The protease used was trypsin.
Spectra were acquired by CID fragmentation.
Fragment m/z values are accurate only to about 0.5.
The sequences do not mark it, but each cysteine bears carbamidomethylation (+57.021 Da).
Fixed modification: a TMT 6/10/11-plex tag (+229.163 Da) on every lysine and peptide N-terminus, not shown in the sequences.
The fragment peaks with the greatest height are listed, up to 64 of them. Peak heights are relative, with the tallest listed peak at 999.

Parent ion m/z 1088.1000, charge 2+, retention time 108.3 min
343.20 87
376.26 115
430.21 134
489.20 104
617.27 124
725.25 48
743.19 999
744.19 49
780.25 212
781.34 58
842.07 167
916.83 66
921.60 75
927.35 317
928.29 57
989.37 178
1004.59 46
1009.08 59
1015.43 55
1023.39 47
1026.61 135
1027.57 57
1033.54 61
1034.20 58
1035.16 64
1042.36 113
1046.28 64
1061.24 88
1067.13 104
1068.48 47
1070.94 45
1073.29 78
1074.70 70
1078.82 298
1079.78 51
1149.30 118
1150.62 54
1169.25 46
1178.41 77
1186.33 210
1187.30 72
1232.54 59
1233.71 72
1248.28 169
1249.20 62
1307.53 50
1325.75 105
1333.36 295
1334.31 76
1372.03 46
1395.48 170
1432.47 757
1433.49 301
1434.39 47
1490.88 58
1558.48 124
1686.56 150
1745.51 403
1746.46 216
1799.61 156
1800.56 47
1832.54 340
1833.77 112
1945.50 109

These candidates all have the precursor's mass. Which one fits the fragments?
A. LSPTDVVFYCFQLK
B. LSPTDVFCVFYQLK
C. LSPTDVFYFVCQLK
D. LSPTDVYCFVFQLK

The answer is B.

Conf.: very strong, 99%
Assignments: {"b1": 343.20, "y1": 376.26, "b2": 430.21, "y2": 489.20, "y3": 617.27, "b5-H2O": 725.25, "b5": 743.19, "b5 13C": 744.19, "y4": 780.25, "y4 13C": 781.34, "b6": 842.07, "y13²⁺": 916.83, "y5": 927.35, "y5 13C": 928.29, "b7": 989.37, "y6": 1026.61, "y6 13C": 1027.57, "prec-H2O²⁺": 1078.82, "b8": 1149.30, "y7-NH3": 1169.25, "y7": 1186.33, "y7 13C": 1187.30, "b9": 1248.28, "b9 13C": 1249.20, "y8": 1333.36, "y8 13C": 1334.31, "b10": 1395.48, "y9": 1432.47, "y9 13C": 1433.49, "b11": 1558.48, "b12": 1686.56, "y12": 1745.51, "y12 13C": 1746.46, "b13": 1799.61, "b13 13C": 1800.56, "y13": 1832.54}